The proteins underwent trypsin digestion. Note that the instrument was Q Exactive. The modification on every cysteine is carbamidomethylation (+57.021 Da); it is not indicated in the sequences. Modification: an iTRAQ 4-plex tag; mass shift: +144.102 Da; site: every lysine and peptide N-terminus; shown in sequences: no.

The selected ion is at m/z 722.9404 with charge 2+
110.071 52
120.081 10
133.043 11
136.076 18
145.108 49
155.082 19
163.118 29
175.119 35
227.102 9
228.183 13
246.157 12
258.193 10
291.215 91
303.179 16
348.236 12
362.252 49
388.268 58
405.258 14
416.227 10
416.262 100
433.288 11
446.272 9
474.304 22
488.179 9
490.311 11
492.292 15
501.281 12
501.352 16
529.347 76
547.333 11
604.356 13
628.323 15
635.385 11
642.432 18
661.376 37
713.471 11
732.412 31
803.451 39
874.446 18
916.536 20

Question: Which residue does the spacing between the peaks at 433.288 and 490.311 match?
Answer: Here the gap is 57.023, a match for glycine (G) with its residue mass of 57.021.

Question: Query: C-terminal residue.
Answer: Lysine, K.

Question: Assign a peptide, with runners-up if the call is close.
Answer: TGLLIAAGGGGAAK (confidence 0.99)

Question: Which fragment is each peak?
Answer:
291.22: y1
362.25: y2
433.29: y3
490.31: y4
547.33: y5
604.36: y6
661.38: y7
732.41: y8
803.45: y9
916.54: y10
246.16: b1
303.18: b2
416.26: b3
529.35: b4
642.43: b5
713.47: b6
388.27: a3
501.35: a4
145.11: cleaved tag

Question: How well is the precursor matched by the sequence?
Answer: The calculated m/z comes out at 722.9399, for an error of +0.7 ppm.

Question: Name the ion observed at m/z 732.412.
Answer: m/z 732.412 is y8: the last 8 residues (AGGGGAAK), charge 1+.